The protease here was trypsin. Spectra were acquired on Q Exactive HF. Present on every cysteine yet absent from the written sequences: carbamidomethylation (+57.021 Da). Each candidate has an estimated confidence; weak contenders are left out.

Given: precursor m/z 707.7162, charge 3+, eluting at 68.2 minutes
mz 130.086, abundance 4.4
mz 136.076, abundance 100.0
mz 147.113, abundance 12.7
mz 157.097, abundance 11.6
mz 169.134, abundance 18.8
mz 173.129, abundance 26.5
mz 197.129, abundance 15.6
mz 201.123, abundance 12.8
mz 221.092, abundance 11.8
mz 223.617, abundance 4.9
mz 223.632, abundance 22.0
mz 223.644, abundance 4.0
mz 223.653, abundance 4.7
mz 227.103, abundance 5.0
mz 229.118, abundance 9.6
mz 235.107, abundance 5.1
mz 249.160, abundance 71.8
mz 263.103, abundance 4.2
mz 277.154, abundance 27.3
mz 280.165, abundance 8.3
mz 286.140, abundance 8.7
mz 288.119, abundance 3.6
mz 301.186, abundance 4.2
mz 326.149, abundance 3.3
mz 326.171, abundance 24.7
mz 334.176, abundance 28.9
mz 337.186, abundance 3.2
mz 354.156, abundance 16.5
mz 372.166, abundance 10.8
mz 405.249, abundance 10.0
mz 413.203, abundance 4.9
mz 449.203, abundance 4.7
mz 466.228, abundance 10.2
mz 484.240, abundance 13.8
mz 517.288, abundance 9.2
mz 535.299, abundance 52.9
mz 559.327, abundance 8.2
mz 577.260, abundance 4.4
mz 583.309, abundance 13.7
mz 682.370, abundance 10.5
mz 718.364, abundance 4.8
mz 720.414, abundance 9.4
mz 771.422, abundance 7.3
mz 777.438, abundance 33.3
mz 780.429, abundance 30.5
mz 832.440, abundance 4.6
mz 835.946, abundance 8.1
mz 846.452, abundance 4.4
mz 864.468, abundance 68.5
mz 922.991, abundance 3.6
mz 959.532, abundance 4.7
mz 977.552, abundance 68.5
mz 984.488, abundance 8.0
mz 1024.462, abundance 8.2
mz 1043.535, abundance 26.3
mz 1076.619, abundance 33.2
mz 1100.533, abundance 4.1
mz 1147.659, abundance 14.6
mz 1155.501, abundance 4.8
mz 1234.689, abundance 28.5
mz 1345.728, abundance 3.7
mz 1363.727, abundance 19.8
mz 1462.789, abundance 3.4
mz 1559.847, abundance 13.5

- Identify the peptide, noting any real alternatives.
  LYGVEPVESAVLSGGKPGPHK (99%)

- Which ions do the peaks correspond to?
  y1 = 147.113; y5 = 535.299; y7 = 720.414; y8 = 777.438; y9 = 864.468; y10 = 977.552; y11 = 1076.619; y12 = 1147.659; y13 = 1234.689; y14 = 1363.727; y14 2+ = 682.370; y15 = 1462.789; y16 = 1559.847; y16 2+ = 780.429; y19 2+ = 922.991; b2 = 277.154; b3 = 334.176; y1-NH3 = 130.086; y9-H2O = 846.452; y10-H2O = 959.532; y14-H2O = 1345.728; y16-H2O 2+ = 771.422; y17-H2O 2+ = 835.946; a2 = 249.160; internal GV = 157.097; internal PV-CO = 169.134; internal LS-CO = 173.129; internal PV = 197.129; internal LS = 201.123; internal YG = 221.092; internal EP = 227.103; internal VE = 229.118; internal GVE = 286.140; internal ESA = 288.119; internal VEP = 326.171; internal PVES = 413.203; internal YGVE = 449.203; internal PVESA = 484.240; internal PVESAV = 583.309; Imm-Y = 136.076

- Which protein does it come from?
  Cysteine synthase (KK1_007720, A0A151U6W7), residues 205 to 225.

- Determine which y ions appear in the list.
  y1, y5, y7, y8, y9, y10, y11, y12, y13, y14, y15, y16 and y19.

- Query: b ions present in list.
  b2 and b3.

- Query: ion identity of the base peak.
  The peak at m/z 136.076 belongs to Imm-Y, i.e. the immonium ion of tyrosine.